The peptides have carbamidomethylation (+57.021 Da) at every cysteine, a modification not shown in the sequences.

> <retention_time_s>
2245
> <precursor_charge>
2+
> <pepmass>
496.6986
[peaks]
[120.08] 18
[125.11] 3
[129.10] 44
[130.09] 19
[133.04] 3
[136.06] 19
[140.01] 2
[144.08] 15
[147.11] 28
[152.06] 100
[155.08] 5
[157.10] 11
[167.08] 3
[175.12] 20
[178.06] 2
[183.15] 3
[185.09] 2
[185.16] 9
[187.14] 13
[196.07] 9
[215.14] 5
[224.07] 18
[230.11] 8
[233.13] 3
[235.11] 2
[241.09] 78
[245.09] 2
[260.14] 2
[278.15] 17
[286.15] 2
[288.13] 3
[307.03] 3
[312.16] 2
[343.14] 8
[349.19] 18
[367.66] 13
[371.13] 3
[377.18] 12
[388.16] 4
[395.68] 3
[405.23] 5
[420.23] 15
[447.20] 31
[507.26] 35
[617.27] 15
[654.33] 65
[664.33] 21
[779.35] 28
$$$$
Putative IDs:
1. S[+79.9663]GNFSAAMK 99%
Formula: C38H62N11O16PS; Theoretical neutral mass: 991.3834 Da; Explained intensity: 51%; Protein match: Protein SON (SON, P18583); Organism: Homo sapiens; Order taken from the database: S1-N3
Peak identities: 120.08 is Imm-F; 129.10 is y1-H2O; 130.09 is y1-NH3; 140.01 is a1; 147.11 is y1; 230.11 is internal SAA; 235.11 is internal FS; 241.09 is b3-H3PO4; 278.15 is y2; 349.19 is y3; 377.18 is internal FSAA; 388.16 is b4-H3PO4; 420.23 is y4; 507.26 is y5; 617.27 is b7-H3PO4; 654.33 is y6

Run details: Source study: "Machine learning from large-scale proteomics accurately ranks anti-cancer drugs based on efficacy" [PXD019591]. Origin (species): Homo sapiens. Conditions of this sample: material: cancer cell line. The protein sample was treated with trypsin for digestion. These spectra were measured on Q Exactive Plus.